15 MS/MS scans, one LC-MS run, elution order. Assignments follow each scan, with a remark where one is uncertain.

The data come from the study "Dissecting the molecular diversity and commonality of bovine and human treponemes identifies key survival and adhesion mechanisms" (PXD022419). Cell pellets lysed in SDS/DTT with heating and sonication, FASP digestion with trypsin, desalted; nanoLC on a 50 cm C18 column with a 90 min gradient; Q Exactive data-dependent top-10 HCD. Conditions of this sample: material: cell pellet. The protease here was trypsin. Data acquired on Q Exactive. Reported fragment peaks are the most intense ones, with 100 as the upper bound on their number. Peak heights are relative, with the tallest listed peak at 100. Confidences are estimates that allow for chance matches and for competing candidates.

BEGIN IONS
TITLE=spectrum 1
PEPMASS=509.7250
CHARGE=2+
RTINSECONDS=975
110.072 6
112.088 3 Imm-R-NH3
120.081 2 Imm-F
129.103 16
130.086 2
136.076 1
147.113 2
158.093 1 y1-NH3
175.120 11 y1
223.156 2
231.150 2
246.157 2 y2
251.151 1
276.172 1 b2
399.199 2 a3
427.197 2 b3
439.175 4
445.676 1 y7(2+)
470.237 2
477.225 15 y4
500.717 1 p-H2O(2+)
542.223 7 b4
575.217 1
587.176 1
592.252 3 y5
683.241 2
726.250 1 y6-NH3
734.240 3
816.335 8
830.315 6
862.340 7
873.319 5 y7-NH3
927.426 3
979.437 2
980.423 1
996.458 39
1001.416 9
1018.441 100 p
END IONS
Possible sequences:
1) KFEDAC[Carbamidomethyl]AR, carrying a sodium ion in place of a proton (+21.982 Da) at an undetermined site - highly likely
Measured neutral mass: 1017.435 Da

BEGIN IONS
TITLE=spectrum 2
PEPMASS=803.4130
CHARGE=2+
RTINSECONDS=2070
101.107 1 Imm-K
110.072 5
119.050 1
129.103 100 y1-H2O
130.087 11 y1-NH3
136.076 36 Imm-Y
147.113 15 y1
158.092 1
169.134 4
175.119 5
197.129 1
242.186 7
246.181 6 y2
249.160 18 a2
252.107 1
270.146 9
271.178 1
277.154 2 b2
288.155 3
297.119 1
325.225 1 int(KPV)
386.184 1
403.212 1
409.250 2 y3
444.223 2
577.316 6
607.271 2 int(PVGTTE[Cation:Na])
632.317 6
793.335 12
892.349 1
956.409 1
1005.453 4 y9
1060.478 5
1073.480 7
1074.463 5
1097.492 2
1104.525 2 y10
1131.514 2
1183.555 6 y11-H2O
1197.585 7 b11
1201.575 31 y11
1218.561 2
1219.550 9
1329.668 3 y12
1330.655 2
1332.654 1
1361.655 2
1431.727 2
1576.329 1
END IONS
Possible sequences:
1) YLKPVGTTEADYVK with a sodium ion in place of a proton (+21.982 Da) (unlocalised) - highly likely
Measured neutral mass: 1604.811 Da

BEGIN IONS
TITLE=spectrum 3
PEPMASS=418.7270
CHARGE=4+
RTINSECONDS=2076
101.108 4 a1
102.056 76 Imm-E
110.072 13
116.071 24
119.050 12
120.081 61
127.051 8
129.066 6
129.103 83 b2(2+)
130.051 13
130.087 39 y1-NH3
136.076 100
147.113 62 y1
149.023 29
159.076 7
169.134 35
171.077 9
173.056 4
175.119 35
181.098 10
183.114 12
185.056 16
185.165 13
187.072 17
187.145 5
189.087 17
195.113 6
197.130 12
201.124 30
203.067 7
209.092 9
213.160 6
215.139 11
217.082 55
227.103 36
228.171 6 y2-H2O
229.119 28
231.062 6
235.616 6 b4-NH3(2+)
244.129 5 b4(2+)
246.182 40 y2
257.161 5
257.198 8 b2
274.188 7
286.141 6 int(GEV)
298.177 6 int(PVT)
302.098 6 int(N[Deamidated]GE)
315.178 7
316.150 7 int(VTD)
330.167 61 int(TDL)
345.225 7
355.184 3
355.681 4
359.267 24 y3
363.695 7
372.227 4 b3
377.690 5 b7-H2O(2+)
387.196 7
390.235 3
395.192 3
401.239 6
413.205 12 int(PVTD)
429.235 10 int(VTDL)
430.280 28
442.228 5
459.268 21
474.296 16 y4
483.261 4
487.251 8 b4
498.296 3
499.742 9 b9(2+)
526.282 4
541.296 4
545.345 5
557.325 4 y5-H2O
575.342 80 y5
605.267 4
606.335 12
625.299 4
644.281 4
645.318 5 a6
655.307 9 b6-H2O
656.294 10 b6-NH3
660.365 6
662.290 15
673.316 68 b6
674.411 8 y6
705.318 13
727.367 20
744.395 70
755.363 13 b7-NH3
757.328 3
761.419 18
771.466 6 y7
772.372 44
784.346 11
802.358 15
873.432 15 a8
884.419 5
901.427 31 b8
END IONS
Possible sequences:
1) KKDN[Deamidated]GEVEPVTDLVK - almost certain
Theoretical neutral mass: 1670.8727 Da; Intensity explained: 42%; Measured neutral mass: 1670.879 Da

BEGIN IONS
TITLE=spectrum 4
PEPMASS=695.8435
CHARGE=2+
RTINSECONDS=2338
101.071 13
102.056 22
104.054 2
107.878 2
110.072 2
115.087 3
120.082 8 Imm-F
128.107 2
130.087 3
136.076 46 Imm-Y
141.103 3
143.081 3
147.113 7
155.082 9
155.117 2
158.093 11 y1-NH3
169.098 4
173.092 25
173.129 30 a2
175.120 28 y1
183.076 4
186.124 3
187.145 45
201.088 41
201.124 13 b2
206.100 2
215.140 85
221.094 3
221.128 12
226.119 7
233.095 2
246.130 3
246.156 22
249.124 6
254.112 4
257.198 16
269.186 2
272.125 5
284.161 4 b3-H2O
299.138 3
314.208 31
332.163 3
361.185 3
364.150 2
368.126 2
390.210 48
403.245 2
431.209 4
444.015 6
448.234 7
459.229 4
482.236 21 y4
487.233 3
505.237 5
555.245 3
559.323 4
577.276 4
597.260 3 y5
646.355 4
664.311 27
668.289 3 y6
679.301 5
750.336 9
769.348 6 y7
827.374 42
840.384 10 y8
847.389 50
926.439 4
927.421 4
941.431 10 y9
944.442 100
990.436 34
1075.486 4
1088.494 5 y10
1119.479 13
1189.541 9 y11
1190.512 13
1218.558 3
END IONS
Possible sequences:
1) TVTFTATADSGYR picked at isotope +1 - highly likely
Theoretical neutral mass: 1388.6572 Da; Intensity explained: 20%; Measured neutral mass: 1389.672 Da (M+1 peak)

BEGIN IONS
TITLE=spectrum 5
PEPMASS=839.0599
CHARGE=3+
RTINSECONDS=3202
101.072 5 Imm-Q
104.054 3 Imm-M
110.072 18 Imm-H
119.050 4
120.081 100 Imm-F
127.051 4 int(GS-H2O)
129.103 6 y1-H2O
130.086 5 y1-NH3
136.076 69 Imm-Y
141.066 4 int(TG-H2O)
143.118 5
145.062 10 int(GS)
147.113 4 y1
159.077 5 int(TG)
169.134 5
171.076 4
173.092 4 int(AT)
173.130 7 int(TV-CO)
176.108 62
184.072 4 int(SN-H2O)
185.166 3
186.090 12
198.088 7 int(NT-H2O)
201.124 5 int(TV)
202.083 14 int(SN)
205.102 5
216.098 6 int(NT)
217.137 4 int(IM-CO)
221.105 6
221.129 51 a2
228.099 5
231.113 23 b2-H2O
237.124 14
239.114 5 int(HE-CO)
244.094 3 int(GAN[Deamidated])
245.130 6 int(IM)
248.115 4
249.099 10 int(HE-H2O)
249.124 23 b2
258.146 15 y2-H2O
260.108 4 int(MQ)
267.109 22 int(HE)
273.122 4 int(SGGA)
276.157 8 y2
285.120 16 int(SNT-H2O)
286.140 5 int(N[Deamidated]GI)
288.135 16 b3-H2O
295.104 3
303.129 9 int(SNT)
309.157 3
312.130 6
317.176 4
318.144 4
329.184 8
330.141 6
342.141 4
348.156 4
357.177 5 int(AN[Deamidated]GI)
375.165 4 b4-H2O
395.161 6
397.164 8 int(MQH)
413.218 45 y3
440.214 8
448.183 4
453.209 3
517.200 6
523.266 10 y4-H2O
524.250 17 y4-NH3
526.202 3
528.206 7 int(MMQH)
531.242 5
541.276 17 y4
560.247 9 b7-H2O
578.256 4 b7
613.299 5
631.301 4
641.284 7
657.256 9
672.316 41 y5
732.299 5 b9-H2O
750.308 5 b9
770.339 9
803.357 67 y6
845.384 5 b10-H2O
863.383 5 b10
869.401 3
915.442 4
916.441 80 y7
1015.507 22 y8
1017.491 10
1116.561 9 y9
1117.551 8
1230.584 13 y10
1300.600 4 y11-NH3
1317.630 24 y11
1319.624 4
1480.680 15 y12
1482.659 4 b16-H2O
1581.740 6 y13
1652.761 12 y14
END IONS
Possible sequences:
1) FTGSGGAN[Deamidated]GIATYSNTVIMMQHEK - highly likely
Theoretical neutral mass: 2514.1519 Da; Intensity explained: 78%; Measured neutral mass: 2514.158 Da

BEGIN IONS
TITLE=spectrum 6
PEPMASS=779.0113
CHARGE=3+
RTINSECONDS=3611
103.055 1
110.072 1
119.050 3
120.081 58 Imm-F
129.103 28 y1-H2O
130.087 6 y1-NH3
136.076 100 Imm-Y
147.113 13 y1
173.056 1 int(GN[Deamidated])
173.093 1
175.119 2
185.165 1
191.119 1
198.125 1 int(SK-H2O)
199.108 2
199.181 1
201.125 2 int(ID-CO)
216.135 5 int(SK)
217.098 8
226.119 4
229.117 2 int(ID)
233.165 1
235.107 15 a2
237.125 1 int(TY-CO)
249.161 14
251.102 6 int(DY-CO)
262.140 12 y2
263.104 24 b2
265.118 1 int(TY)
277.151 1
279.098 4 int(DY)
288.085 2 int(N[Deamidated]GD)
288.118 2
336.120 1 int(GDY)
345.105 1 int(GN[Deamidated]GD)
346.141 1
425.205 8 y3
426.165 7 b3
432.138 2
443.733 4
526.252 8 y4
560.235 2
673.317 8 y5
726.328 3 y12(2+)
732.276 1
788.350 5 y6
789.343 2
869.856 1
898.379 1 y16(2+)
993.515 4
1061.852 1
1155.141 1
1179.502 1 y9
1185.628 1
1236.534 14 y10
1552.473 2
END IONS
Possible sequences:
1) FDYIGN[Deamidated]GDSKGDYIDFTYDK picked at isotope +1 - highly likely
Theoretical neutral mass: 2333.0012 Da; Intensity explained: 83%; Measured neutral mass: 2334.012 Da (M+1 peak)

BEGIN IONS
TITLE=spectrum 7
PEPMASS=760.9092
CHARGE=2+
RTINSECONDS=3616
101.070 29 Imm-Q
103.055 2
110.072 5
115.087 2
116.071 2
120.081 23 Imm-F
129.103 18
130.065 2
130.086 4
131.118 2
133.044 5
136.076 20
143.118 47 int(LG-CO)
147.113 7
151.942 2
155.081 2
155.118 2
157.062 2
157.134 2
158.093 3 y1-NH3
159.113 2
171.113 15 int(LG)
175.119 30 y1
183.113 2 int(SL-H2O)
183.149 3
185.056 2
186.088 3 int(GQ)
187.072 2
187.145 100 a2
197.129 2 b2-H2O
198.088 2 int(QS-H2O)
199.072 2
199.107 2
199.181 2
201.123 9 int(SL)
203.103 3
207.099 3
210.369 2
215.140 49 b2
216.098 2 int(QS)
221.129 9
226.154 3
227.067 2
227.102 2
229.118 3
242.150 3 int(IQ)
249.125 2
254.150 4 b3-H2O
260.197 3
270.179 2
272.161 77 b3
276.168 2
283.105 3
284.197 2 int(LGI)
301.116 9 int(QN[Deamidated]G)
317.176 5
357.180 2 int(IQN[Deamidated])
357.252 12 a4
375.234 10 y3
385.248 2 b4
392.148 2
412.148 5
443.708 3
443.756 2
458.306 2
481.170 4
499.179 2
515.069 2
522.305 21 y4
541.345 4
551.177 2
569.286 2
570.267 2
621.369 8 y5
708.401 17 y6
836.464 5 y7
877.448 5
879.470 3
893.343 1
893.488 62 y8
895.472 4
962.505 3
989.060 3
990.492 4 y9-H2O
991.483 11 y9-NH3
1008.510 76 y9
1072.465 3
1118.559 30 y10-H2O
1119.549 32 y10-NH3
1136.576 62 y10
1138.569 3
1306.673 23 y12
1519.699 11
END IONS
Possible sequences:
1) TLGIQN[Deamidated]GQSVFSLR - almost certain
Theoretical neutral mass: 1519.7995 Da; Intensity explained: 79%; Measured neutral mass: 1519.804 Da

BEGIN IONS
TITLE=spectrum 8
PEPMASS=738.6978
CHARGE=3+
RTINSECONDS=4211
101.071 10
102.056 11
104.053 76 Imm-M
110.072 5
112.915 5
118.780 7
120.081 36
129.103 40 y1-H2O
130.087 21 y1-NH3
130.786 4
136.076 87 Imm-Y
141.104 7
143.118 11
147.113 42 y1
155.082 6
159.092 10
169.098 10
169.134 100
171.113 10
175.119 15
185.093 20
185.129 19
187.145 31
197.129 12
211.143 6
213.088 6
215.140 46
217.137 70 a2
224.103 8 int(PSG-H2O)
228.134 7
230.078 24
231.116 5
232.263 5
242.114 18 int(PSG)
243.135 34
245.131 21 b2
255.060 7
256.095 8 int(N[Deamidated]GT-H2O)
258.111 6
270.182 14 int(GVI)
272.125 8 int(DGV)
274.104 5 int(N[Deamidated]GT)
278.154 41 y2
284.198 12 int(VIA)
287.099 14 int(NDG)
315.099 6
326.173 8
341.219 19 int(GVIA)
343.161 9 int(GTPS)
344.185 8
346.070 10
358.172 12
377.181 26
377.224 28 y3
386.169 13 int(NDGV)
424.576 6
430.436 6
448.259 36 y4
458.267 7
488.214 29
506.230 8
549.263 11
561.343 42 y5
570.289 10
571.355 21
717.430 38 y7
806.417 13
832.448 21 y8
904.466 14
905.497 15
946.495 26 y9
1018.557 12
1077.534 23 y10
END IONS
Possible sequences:
1) LMN[Deamidated]GTPSGYTLMNDGVIAVMK picked at isotope +1 - highly likely
Theoretical neutral mass: 2212.0578 Da; Intensity explained: 52%; Measured neutral mass: 2213.072 Da (M+1 peak)

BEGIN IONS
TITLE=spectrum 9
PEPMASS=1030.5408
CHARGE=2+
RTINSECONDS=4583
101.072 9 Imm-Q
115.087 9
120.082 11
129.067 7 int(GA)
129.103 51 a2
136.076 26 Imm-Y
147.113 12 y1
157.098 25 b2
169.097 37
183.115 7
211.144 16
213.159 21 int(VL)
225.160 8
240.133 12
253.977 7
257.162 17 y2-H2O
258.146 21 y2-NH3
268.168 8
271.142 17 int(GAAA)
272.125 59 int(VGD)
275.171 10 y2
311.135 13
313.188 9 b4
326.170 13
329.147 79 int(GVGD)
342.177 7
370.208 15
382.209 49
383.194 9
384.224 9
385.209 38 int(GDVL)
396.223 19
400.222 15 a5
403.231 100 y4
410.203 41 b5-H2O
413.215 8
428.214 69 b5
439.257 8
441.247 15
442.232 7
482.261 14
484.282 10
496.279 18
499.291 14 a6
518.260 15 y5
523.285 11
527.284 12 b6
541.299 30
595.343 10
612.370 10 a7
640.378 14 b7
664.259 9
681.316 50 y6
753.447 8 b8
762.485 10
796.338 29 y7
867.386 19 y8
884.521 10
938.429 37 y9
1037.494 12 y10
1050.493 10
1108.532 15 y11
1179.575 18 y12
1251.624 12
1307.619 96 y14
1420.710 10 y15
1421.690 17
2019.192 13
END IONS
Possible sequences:
1) VGVGDVLIGAAAVAADYN[Deamidated]GAQK - almost certain
Theoretical neutral mass: 2059.0586 Da; Intensity explained: 68%; Measured neutral mass: 2059.067 Da

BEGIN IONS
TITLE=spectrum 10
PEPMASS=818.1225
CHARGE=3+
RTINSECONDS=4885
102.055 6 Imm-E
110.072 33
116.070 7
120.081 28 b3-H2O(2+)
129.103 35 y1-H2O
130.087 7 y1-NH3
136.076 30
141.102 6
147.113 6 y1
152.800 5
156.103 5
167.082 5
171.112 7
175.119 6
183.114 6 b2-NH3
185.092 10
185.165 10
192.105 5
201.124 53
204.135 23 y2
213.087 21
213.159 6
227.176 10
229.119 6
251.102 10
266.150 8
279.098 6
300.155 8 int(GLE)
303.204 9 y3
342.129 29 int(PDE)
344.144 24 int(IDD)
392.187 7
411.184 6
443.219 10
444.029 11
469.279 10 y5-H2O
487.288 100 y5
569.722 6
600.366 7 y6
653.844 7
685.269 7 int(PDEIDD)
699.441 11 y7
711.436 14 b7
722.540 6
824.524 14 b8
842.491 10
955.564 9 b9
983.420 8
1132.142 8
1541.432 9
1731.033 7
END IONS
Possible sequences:
1) AKGLEVLIMPDEIDDIVIPSVGK picked at isotope +1 - highly likely
Theoretical neutral mass: 2450.3342 Da; Intensity explained: 51%; Measured neutral mass: 2451.346 Da (M+1 peak)

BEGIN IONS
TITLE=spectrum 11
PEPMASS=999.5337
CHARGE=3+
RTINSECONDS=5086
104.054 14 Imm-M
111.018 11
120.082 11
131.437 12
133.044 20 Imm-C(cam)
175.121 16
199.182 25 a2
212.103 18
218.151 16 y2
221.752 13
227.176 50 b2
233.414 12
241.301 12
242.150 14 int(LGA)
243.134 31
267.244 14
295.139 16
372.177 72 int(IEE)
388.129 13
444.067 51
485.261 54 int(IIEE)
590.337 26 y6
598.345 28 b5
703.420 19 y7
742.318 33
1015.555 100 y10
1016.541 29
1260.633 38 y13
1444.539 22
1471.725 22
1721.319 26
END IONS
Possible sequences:
1) LIIEEIPDGAC[Carbamidomethyl]LQLGIGGMPNTLGAMIAK picked at isotope +1 - highly likely
Theoretical neutral mass: 2994.5592 Da; Intensity explained: 57%; Measured neutral mass: 2995.579 Da (M+1 peak)

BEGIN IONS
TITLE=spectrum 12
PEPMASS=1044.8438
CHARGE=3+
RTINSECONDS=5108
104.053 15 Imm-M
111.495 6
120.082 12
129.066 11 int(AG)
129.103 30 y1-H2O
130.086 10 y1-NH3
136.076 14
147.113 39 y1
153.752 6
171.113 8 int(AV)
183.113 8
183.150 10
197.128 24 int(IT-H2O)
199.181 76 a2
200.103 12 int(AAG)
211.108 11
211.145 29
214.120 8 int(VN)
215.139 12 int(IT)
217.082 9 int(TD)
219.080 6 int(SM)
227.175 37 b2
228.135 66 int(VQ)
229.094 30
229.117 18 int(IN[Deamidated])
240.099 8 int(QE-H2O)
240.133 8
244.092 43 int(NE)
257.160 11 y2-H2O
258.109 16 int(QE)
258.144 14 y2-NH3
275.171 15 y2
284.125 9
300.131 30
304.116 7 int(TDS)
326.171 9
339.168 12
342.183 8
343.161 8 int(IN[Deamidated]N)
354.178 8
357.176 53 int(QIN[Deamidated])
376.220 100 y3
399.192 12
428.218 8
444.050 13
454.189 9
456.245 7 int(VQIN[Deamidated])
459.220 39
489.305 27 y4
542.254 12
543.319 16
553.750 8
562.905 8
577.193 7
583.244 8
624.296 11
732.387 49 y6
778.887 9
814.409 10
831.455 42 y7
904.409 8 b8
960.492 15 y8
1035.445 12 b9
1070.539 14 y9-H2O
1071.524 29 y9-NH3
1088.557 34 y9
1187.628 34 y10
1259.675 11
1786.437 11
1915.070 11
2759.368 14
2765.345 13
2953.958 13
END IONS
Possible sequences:
1) IITDSMNEMAAGAVQIN[Deamidated]NAVQEVNEITQK - about even
2) IITDSMNEMAAGAVQINN[Deamidated]AVQEVNEITQK - less likely
3) IITDSMNEMAAGAVQ[Deamidated]INNAVQEVNEITQK - less likely
Measured neutral mass: 3131.510 Da

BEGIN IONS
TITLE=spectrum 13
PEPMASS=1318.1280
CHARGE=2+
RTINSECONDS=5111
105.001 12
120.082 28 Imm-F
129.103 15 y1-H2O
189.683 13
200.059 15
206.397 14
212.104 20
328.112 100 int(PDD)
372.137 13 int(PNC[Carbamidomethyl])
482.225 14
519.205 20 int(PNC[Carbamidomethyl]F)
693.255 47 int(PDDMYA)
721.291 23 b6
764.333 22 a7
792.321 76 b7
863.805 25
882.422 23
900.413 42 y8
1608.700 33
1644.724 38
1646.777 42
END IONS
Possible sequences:
1) VPDDMYAVVPNC[Carbamidomethyl]FLLGYVDMTSK picked at isotope +1 - about even
Measured neutral mass: 2634.241 Da (M+1 peak)

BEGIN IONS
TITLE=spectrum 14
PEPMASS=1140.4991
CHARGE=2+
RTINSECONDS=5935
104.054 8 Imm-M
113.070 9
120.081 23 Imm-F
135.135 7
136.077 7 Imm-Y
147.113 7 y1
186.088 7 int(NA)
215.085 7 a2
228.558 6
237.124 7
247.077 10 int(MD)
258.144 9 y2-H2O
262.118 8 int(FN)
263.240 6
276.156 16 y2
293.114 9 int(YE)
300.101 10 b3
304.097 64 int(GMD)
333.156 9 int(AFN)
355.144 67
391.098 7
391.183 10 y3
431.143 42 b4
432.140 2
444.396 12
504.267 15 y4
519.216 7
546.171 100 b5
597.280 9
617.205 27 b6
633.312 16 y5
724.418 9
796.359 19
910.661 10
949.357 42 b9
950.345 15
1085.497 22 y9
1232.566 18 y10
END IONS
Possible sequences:
1) C[Pyro-carbamidomethyl]VGMDAFNAVFSTTYELDEK - more likely than not
Measured neutral mass: 2278.984 Da

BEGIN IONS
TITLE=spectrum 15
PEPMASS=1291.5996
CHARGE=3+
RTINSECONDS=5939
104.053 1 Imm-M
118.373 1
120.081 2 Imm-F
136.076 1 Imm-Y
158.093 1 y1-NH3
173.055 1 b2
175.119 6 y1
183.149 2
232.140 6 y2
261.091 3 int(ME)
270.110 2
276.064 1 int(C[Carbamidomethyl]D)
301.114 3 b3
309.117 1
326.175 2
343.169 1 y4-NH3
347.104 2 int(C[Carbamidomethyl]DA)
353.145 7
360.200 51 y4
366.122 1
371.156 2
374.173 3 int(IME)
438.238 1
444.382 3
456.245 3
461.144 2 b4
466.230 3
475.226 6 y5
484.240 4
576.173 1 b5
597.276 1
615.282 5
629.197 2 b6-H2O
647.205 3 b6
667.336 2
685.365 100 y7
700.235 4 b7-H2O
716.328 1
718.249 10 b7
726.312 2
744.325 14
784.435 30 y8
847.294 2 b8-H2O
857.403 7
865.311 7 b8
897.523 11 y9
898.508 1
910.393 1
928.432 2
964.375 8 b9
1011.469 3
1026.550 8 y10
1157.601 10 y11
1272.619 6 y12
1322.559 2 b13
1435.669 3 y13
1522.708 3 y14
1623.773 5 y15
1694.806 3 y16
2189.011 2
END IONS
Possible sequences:
1) N[Deamidated]GQC[Carbamidomethyl]DAAFVTSGLPNGTIMELATSYDMEIVPIDGAGR picked at isotope +1 - highly likely
Theoretical neutral mass: 3870.7750 Da; Intensity explained: 81%; Measured neutral mass: 3871.777 Da (M+1 peak)